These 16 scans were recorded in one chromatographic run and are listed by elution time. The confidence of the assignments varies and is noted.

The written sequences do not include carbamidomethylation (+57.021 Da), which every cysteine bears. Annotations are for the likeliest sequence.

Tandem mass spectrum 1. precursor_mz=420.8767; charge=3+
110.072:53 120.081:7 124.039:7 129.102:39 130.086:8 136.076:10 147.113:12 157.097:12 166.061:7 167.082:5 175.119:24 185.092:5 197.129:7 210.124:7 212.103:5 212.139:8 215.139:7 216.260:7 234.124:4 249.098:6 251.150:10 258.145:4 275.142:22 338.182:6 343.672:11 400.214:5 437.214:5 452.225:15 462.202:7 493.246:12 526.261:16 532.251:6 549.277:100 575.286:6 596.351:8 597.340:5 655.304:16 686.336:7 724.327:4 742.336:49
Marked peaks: -
Sequence: not identified
Precursor neutral mass: 1259.608 Da

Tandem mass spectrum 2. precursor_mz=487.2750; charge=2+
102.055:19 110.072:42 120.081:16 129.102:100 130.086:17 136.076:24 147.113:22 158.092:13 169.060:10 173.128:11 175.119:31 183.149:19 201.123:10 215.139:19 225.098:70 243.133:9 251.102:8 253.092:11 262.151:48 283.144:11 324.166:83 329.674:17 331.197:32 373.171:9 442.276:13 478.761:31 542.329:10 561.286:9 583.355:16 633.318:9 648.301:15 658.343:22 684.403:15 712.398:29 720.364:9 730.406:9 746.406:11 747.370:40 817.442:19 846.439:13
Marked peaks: y1 +R at 175.119; y2 +S at 262.151; y5 +LEE at 633.318; y6 +I at 746.406; y7 +A at 817.442; b5 at 583.355; b6 +E at 712.398; y1-17 at 158.092; a6 at 684.403; precursor-17^2+ at 478.761; immonium E at 102.055
Sequence: RAILEESR, very likely, 90%
Precursor mass error: +0.2 ppm; Precursor neutral mass: 972.535 Da

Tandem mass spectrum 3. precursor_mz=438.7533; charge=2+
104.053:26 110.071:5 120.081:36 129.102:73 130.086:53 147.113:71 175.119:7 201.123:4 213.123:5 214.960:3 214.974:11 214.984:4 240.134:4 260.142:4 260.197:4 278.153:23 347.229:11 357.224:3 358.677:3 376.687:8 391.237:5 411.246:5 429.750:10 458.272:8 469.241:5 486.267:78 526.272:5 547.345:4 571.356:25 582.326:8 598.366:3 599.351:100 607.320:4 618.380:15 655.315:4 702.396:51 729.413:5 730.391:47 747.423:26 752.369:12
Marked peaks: y1 +K at 147.113; y2 +M at 278.153; y3 +L at 391.237; b3 +RVT at 357.224; b4 +E at 486.267; b5 +L at 599.351; b6 +M at 730.391; y1-18 at 129.102; y1-17 at 130.086; y2-18 at 260.142; b4-17 at 469.241; b5-17 at 582.326; a4 at 458.272; a5 at 571.356; a6 at 702.396; precursor-18^2+ at 429.750; internal VT at 201.123; immonium M at 104.053
Sequence: RVTELMK, likely, 80%
Precursor neutral mass: 875.492 Da

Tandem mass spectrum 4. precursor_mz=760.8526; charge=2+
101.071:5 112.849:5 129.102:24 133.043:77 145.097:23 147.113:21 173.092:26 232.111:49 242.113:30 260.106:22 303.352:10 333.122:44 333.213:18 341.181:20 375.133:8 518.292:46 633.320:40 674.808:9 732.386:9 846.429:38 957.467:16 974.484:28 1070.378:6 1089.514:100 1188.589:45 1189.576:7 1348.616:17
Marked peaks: y1 +K at 147.113; y3 +SV at 333.213; y5 +GQ at 518.292; y6 +D at 633.320; y7 +V at 732.386; y8 +N at 846.429; y9 +Q at 974.484; y10 +D at 1089.514; y11 +V at 1188.589; y12 +C at 1348.616; y12^2+ at 674.808; b2 +TA at 173.092; b3 +C at 333.122; y1-18 at 129.102; y9-17 at 957.467; a2 at 145.097; internal CV-28 at 232.111; internal CV at 260.106; internal CVD at 375.133; immonium Q at 101.071; immonium C(cam) at 133.043
Sequence: TACVDQNVDGQSVK, near certain, 99%
Precursor mass error: -2.0 ppm; Precursor neutral mass: 1519.691 Da

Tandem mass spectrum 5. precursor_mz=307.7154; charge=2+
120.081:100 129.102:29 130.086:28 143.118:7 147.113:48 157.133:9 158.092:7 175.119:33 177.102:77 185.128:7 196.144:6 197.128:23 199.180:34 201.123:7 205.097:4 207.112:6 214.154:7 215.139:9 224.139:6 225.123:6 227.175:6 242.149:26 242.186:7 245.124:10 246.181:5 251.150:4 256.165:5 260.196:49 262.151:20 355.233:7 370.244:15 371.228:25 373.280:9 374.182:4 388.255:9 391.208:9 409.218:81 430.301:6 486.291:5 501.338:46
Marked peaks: -
Sequence: no peptide assigned
Precursor neutral mass: 613.416 Da

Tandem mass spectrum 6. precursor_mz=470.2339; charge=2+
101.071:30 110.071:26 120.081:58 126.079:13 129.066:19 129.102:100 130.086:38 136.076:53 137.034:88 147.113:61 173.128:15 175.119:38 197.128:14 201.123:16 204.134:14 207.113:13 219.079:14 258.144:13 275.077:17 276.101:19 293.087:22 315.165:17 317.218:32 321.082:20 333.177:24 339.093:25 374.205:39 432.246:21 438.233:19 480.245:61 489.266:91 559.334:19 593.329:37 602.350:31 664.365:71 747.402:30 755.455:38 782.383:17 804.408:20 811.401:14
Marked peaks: y1 +K at 147.113; y3 +GE at 333.177; y4 +F at 480.245; y5 +L at 593.329; y6 +A at 664.365; y7 +M(ox) at 811.401; b2 +GA at 129.066; b3 +M(ox) at 276.101; y1-18 at 129.102; y1-17 at 130.086; y2-18 at 258.144; y3-18 at 315.165; y7-64 at 747.402; a2 at 101.071; precursor-64^2+ at 438.233; immonium F at 120.081
Sequence: GAM(ox)ALFGEK, near certain, 98%
Precursor mass error: +0.1 ppm; Precursor neutral mass: 938.453 Da

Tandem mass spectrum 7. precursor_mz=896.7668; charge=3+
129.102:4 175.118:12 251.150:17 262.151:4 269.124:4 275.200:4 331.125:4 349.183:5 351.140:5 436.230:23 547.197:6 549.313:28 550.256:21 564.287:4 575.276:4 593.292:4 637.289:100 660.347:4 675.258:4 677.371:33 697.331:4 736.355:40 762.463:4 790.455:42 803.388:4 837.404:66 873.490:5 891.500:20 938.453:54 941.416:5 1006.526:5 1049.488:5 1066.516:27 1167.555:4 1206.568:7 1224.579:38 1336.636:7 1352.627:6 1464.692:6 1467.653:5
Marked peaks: -
Sequence: unassigned
Precursor neutral mass: 2687.279 Da

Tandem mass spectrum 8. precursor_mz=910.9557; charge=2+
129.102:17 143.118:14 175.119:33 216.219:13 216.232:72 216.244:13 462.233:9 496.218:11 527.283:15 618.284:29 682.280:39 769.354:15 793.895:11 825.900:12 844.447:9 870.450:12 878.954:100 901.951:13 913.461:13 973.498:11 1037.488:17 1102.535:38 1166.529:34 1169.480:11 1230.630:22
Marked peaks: -
Sequence: no peptide assigned
Precursor neutral mass: 1819.897 Da

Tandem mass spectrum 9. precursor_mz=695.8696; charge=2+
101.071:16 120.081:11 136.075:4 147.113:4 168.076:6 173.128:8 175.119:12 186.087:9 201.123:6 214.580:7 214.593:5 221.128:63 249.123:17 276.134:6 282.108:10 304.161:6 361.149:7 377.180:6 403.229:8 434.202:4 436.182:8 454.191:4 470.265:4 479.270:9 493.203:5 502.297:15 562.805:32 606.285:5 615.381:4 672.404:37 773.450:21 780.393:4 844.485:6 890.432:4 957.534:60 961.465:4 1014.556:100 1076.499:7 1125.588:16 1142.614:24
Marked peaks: -
Sequence: none found
Precursor neutral mass: 1389.725 Da

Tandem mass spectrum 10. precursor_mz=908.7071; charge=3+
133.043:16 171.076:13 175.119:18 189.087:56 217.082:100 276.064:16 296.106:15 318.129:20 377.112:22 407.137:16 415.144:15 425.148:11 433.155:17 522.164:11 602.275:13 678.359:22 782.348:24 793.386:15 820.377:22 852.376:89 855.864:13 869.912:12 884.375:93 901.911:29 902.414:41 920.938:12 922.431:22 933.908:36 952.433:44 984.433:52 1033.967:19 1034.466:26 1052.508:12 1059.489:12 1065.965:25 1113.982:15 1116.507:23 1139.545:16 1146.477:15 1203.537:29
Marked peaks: -
Sequence: no reliable match
Precursor neutral mass: 2723.099 Da

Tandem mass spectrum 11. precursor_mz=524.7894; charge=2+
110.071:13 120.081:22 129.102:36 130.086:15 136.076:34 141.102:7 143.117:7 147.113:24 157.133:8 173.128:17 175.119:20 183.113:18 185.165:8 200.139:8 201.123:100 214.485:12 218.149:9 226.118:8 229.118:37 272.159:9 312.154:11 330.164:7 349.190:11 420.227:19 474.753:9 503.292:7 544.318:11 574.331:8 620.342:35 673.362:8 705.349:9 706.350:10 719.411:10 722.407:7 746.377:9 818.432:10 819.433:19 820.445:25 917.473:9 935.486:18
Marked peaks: y1 +K at 147.113; y2 +A at 218.149; y3 +M at 349.190; y4 +A at 420.227; y6 +SI at 620.342; y7 +V at 719.411; y9 +DT at 935.486; b2 +ID at 229.118; b3 +T at 330.164; y1-18 at 129.102; y1-17 at 130.086; y2-18 at 200.139; y9-18 at 917.473; b3-18 at 312.154; a2 at 201.123; internal SIA at 272.159
Sequence: IDTVSIAMAK, near certain, 99%
Precursor mass error: +0.8 ppm; Precursor neutral mass: 1047.564 Da

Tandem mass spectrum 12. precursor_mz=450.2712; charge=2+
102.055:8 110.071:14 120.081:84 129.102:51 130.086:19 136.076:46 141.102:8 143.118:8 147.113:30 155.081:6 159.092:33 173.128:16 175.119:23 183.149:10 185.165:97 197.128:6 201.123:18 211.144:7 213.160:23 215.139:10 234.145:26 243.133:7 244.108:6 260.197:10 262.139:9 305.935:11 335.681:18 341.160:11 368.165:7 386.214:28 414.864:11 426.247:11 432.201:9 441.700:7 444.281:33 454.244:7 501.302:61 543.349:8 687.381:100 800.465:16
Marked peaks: y1 +K at 147.113; y2 +S at 234.145; y4 +PL at 444.281; y5 +G at 501.302; y6 +W at 687.381; y7 +L at 800.465; b2 +VL at 213.160; y1-18 at 129.102; y1-17 at 130.086; y6-17^2+ at 335.681; a2 at 185.165; internal GP at 155.081; internal LS-28 at 173.128; internal PL-28 at 183.149; internal LS at 201.123; internal PL at 211.144; internal WG at 244.108; internal WGP at 341.160; internal LWGP at 454.244; immonium W at 159.092
Sequence: VLWGPLSK, very likely, 95%
Precursor mass error: +0.2 ppm; Precursor neutral mass: 898.528 Da

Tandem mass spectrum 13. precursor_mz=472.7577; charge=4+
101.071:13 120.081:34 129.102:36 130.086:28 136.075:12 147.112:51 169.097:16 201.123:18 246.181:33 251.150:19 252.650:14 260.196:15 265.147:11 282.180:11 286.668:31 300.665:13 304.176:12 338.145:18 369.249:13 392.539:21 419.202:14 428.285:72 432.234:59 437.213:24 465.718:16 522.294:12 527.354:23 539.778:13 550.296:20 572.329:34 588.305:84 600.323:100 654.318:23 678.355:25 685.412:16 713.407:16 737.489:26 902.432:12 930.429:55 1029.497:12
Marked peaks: -
Sequence: none found
Precursor neutral mass: 1887.002 Da
Seems to contain ions of: EAHVIQPLVPALK (3+, m/z 472.29): y1 at 147.112; y2 at 260.196; b3 at 338.145; y4 at 428.285; b4 at 437.213; y5 at 527.354; b5 at 550.296; b6 at 678.355; y7 at 737.489

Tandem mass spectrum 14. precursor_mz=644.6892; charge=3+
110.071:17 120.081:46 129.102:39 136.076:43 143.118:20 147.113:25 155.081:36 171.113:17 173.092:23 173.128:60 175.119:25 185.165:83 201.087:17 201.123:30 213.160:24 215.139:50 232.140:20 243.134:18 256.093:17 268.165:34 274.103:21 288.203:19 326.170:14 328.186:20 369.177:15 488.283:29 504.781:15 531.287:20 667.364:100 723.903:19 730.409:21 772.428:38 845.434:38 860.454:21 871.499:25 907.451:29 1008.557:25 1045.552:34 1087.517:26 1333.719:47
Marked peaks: -
Sequence: no peptide assigned
Precursor neutral mass: 1931.046 Da

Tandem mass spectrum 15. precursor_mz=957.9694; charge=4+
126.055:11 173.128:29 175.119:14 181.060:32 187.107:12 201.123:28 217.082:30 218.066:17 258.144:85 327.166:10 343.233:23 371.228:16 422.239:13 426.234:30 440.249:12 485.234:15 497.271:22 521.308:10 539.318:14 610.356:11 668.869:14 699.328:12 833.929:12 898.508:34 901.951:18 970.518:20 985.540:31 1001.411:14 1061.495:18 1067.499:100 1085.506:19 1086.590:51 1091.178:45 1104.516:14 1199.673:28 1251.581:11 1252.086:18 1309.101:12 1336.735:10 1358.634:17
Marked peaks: -
Sequence: no peptide assigned
Precursor neutral mass: 3827.848 Da

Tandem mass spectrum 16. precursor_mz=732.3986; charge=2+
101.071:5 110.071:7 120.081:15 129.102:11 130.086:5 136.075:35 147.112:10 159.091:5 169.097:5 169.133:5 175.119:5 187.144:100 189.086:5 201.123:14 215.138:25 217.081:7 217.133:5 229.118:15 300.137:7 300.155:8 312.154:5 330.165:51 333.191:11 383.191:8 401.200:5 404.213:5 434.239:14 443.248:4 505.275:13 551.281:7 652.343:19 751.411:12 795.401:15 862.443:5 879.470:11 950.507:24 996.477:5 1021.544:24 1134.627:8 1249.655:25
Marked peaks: -
Sequence: none found
Precursor neutral mass: 1462.783 Da

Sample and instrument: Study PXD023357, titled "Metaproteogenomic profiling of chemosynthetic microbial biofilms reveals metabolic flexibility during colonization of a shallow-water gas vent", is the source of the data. Sample conditions: organism: microbial mat metagenome (Epsilon- and Gammaproteobacteria); material: filamentous microbial biofilm; setting: shallow-water marine gas vent, about 3 m depth; extract: total protein, Laemmli buffer and urea, in-gel trypsin digest; method: label-free nanoLC-MS/MS, C18, Q Exactive HF, data-dependent acquisition. Digestion protease: trypsin.